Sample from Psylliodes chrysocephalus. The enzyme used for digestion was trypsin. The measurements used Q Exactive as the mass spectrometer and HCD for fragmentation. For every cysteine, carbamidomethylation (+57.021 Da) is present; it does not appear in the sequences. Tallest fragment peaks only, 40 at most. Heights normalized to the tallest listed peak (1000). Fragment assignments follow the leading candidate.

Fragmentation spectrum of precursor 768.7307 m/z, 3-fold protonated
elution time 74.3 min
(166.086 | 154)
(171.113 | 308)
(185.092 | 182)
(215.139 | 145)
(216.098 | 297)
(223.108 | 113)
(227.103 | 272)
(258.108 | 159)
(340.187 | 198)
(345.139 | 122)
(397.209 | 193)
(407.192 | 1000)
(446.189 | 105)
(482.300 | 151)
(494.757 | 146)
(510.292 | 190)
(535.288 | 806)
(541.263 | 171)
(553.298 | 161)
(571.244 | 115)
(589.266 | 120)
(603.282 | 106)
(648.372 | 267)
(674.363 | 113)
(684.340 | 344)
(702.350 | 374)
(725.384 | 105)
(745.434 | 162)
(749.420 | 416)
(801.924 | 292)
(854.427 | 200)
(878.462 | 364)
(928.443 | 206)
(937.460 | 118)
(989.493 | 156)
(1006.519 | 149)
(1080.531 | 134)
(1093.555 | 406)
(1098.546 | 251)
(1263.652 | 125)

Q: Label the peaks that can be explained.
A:
y1 166.086
y2 223.108
y4 407.192
y5 535.288
y6 648.372
y7 749.420
y8 878.462
y9 1006.519
y10 1093.555
y12 1263.652
y15^2 801.924
b2 171.113
b6 589.266
b7 702.350
b9 928.443
b11 1098.546
y9-NH3 989.493
y9-H2O^2 494.757
b7-H2O 684.340
b11-H2O 1080.531
internal PS 185.092
internal TL 215.139
internal SQ 216.098
internal PE 227.103
internal QE 258.108
internal LPE 340.187
internal SQE 345.139
internal PELG 397.209
internal SQET 446.189
internal PELGI 510.292

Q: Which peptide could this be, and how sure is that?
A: VAEGMTLPELGISQETIKPSGF (99%)

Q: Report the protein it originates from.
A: Pyruvate carboxylase (PSYICH_LOCUS11609, A0A9P0CYZ9), residues 345 to 366.

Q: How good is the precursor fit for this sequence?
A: Against the calculated m/z of 768.7312, the error is -0.7 ppm.

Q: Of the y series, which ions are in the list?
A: y1, y2, y4, y5, y6, y7, y8, y9, y10, y12 and y15.